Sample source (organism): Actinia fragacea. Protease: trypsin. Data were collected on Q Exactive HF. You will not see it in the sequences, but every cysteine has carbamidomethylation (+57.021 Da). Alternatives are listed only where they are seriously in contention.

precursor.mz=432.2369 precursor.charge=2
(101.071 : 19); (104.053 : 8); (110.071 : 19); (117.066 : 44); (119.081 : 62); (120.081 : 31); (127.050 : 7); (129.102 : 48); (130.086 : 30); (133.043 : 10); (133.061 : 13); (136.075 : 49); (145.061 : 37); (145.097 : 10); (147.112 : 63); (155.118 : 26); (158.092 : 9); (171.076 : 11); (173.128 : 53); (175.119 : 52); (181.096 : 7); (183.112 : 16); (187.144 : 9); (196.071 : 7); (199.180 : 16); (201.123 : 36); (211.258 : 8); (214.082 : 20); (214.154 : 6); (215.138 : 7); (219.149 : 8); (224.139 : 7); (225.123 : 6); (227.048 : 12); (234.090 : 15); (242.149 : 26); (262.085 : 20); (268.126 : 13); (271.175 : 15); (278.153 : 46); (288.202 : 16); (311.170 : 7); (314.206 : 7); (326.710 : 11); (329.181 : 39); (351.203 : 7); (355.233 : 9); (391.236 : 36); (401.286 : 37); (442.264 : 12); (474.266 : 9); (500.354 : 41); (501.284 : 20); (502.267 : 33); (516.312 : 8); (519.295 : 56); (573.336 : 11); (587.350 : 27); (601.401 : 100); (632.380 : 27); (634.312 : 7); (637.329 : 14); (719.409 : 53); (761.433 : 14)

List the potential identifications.
1) GSSIQIMK [99%]

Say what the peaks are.
147.112,y1+
278.153,y2+
391.236,y3+
519.295,y4+
632.380,y5+
719.409,y6+
145.061,b2+
129.102,y1-H2O+
130.086,y1-NH3+
501.284,y4-H2O+
502.267,y4-NH3+
351.203,y6-H2O++
127.050,b2-H2O+
214.082,b3-H2O+
117.066,a2+
311.170,internal SIQ-H2O
329.181,internal SIQ
355.233,internal IQI
442.264,internal SIQI
101.071,imm(Q)
104.053,imm(M)

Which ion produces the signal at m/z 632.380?
The signal at m/z 632.380 corresponds to y5+, namely the last 5 residues (IQIMK), charge 1+.